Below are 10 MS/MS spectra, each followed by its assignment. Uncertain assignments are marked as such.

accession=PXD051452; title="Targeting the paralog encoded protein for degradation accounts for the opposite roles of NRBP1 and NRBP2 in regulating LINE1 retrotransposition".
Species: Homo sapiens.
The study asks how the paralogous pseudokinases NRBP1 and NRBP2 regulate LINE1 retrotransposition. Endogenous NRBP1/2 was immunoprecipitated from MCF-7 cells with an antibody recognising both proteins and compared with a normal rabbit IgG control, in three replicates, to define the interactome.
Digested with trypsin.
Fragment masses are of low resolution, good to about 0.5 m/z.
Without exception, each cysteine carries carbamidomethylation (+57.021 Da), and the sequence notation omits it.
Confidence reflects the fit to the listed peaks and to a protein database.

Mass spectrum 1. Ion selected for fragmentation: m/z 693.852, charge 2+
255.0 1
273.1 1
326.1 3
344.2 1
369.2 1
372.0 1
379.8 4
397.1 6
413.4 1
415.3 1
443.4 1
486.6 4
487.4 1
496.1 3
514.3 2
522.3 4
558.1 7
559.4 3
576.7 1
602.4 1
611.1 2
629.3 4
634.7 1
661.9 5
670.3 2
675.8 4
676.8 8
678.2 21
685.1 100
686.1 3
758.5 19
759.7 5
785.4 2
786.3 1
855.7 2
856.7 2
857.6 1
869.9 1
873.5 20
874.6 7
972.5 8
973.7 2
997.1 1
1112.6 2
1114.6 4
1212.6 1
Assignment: E[Methyl]EAAVDAQQQKR, probability 45% / EE[Methyl]AAVDAQQQKR, probability 45%
Protein: Plectin (PLEC, Q15149)
Location: 1542-1553
Peaks accounted for for the leading candidate: 326.1 b3-H2O+ | 379.8 y6++ | 397.1 b4-H2O+ | 514.3 b5+ | 522.3 y9++ | 558.1 y10++ | 559.4 y4+ | 629.3 b6+ | 685.1 parent-H2O++ | 758.5 y6+ | 759.7 y6+ iso1 | 873.5 y7+ | 874.6 y7+ iso1 | 972.5 y8+ | 973.7 y8+ iso1 | 1114.6 y10+ | 1212.6 b11+

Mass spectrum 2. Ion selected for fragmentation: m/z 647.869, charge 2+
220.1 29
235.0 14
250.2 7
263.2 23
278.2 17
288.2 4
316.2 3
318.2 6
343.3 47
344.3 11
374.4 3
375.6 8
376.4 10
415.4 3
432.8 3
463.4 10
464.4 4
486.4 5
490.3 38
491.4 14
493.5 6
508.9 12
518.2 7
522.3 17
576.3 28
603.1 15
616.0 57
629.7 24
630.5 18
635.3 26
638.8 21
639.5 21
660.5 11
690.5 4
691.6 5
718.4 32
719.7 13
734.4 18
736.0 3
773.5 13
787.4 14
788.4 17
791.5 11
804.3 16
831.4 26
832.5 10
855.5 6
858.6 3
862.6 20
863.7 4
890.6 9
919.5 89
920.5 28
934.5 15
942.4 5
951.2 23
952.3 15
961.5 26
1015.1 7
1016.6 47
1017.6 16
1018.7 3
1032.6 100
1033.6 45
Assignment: [Delta:H(2)C(2)]-VHIGQVIM[Oxidation]SIR, probability 85%
Modified residues: an acetaldehyde adduct on the N-terminus and oxidation on M8
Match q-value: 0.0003
Peaks accounted for: 263.2 b2+ | 288.2 y2+ | 318.2 y5++ | 415.4 b4-H2O+ | 522.3 y4+ | 635.3 y5+ | 638.8 parent-H2O++ | 660.5 b6+ | 734.4 y6+ | 773.5 b7+ | 919.5 y8+ | 1032.6 y9+ | 1033.6 y9+ iso1

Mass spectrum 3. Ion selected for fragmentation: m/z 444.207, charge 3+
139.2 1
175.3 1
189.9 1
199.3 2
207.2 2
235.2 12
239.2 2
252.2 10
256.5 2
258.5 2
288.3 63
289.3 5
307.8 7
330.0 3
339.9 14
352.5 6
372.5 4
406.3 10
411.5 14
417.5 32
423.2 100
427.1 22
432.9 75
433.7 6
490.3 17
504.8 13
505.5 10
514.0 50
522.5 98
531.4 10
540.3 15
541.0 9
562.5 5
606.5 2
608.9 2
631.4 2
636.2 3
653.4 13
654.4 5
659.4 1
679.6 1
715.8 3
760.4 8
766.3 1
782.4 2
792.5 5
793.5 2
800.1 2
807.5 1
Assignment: NHEEE[Methyl]M[Oxidation]KDLR, probability 30% / NHE[Methyl]EEM[Oxidation]KDLR, probability 30% / NHEE[Methyl]EM[Oxidation]KDLR, probability 30%
Protein: Keratin, type I cytoskeletal 10 (KRT10, P13645)
Location: 286-295
Peaks accounted for for the leading candidate: 235.2 b2-NH3+ | 252.2 b2+ | 288.3 y2+ | 339.9 y5++ | 406.3 y9+++ | 411.5 y6++ | 522.5 b8++ | 531.4 y4+ | 540.3 y8++ | 636.2 b5-NH3+ | 653.4 b5+ | 654.4 b5+ iso1

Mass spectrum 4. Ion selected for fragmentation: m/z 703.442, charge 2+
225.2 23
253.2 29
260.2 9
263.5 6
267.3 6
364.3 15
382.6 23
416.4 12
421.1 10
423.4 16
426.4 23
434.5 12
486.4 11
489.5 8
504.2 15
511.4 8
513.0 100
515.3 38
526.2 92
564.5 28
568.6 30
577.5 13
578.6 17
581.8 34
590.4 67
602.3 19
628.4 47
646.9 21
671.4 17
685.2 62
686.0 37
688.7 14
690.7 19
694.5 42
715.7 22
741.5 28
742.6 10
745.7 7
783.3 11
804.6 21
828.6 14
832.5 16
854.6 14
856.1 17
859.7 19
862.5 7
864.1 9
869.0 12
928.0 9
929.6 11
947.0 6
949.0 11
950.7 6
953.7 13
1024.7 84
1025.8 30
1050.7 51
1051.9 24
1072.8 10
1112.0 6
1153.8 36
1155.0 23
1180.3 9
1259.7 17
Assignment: unassigned

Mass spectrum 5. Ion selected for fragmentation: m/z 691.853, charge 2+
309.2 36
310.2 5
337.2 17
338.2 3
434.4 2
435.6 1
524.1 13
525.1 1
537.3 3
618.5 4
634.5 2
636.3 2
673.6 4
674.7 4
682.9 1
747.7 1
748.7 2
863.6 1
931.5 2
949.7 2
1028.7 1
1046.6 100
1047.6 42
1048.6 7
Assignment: [Delta:H(2)C(2)]-FYPSDITVTWK, probability 65%
Peaks accounted for: 309.2 a2+ | 337.2 b2+ | 524.1 y9++ | 618.5 b5-H2O+ | 636.3 b5+ | 1028.7 y9-H2O+ | 1046.6 y9+ | 1047.6 y9+ iso1

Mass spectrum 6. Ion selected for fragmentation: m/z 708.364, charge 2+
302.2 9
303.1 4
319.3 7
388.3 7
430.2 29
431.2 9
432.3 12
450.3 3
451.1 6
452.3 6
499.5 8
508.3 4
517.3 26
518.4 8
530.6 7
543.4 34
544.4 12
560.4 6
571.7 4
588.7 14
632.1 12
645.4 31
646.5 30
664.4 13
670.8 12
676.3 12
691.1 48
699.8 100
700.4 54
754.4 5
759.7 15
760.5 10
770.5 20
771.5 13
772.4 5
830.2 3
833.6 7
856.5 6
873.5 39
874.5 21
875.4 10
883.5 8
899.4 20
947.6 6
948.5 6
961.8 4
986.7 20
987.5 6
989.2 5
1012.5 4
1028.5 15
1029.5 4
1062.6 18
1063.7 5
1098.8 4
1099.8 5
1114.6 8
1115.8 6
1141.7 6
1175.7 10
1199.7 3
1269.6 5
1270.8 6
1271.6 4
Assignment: [Acetyl]-AGMQLNLEELQK, probability 90%
Modified residues: acetylation on the N-terminus
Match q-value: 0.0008
Protein: Golgin subfamily A member 2 (GOLGA2, Q08379)
Location: 329-340
Peaks accounted for: 302.2 b3+ | 388.3 y3+ | 430.2 b4+ | 431.2 b4+ iso1 | 517.3 y4+ | 518.4 y4+ iso1 | 543.4 b5+ | 544.4 b5+ iso1 | 699.8 parent-H2O++ | 759.7 y6+ | 770.5 b7+ | 856.5 y7-NH3+ | 873.5 y7+ | 874.5 y7+ iso1 | 899.4 b8+ | 986.7 y8+ | 987.5 y8+ iso1 | 1028.5 b9+ | 1029.5 b9+ iso1 | 1114.6 y9+ | 1115.8 y9+ iso1 | 1141.7 b10+ | 1269.6 b11+

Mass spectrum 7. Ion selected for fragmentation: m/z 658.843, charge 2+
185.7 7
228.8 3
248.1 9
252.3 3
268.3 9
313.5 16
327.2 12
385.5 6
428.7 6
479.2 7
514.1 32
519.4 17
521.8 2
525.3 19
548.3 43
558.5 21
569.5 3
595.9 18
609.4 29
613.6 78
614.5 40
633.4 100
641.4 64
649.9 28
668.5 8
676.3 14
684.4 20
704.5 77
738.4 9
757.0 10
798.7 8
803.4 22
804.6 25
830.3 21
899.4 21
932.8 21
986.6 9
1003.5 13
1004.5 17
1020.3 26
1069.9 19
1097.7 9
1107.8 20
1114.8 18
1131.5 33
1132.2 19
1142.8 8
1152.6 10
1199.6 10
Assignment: GKQAEVANQE[Methyl]TK, probability 90%
Modified residues: methylation on E10
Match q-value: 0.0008
Protein: Non-histone chromosomal protein HMG-14 (HMGN1, P05114)
Location: 60-71
Peaks accounted for: 248.1 y2+ | 385.5 b4+ | 514.1 b5+ | 519.4 y4+ | 613.6 b6+ | 614.5 b6+ iso1 | 633.4 y5+ | 649.9 parent-H2O++ | 684.4 b7+ | 704.5 y6+ | 798.7 b8+ | 803.4 y7+ | 932.8 y8+ | 986.6 y9-NH3+ | 1003.5 y9+ | 1131.5 y10+ | 1152.6 b11-H2O+

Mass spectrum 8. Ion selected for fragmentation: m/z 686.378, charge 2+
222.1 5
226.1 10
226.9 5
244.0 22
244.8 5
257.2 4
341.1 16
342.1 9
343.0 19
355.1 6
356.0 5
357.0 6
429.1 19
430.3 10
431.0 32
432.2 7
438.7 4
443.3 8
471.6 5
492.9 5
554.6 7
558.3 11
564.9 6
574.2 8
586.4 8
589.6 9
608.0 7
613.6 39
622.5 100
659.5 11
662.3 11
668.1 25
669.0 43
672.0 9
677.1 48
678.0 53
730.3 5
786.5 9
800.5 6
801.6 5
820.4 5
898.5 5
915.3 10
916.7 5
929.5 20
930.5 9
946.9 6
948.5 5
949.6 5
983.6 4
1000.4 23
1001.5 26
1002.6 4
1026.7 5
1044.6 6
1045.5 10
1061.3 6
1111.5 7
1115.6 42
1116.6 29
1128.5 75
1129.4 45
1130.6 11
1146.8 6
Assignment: KKAEEE[Methyl]AEAKPK, probability 75% / KKAEEEAE[Methyl]AKPK, probability 15%
Protein: Probable ATP-dependent RNA helicase DDX23 (DDX23, Q9BUQ8)
Location: 151-162
Peaks accounted for for the leading candidate: 226.1 y2-H2O+ | 244.0 y2+ | 257.2 b2+ | 355.1 y3-NH3+ | 429.1 a4+ | 443.3 y4+ | 558.3 a5+ or y10++ | 586.4 b5+ | 613.6 b11++ or y11-H2O++ | 622.5 y11++ | 677.1 parent-H2O++ | 786.5 y7+ | 800.5 b7+ | 898.5 y8-NH3+ | 915.3 y8+ | 929.5 b8+ | 930.5 b8+ iso1 | 1000.4 b9+ | 1044.6 y9+ | 1111.5 b10-NH3+ | 1115.6 y10+ | 1116.6 y10+ iso1 | 1128.5 b10+ | 1129.4 b10+ iso1

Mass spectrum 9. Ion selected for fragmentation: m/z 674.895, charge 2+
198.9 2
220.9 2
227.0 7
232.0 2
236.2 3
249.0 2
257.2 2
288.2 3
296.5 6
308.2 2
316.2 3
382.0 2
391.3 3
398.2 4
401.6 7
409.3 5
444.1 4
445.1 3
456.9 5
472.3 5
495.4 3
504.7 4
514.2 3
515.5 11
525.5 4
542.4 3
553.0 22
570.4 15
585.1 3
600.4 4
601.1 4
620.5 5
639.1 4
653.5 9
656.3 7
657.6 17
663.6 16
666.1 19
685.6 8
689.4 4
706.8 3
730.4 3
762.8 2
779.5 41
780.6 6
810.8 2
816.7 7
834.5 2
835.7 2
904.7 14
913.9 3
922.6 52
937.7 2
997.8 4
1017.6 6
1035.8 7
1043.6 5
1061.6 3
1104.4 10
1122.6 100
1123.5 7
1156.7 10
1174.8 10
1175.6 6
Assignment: IISLE[Methyl]TYNLLR, probability 90%
Modified residues: methylation on E5
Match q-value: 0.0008
Protein: Plectin (PLEC, Q15149)
Location: 3794-3804
Peaks accounted for: 288.2 y2+ | 296.5 b3-H2O+ | 409.3 b4-H2O+ | 515.5 y4+ | 542.4 a5+ | 553.0 y9-H2O++ | 570.4 b5+ | 653.5 b6-H2O+ | 666.1 parent-H2O++ | 779.5 y6+ | 780.6 y6+ iso1 | 816.7 b7-H2O+ | 834.5 b7+ | 904.7 y7-H2O+ | 922.6 y7+ | 1035.8 y8+ | 1043.6 b9-H2O+ | 1061.6 b9+ | 1122.6 y9+ | 1123.5 y9+ iso1 | 1156.7 b10-H2O+ | 1174.8 b10+

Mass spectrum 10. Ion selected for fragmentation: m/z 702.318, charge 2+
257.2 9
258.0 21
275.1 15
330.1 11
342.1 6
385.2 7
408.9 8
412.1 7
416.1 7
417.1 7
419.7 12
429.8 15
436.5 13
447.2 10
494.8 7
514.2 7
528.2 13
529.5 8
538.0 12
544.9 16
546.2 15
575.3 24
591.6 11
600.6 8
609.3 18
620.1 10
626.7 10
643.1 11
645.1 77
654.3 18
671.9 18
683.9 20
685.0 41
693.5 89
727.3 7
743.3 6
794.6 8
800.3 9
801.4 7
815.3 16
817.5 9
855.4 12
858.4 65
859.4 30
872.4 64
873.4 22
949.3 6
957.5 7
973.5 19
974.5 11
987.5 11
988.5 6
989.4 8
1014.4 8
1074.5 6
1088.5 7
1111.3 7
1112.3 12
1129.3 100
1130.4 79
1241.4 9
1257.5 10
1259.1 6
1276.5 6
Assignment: unidentified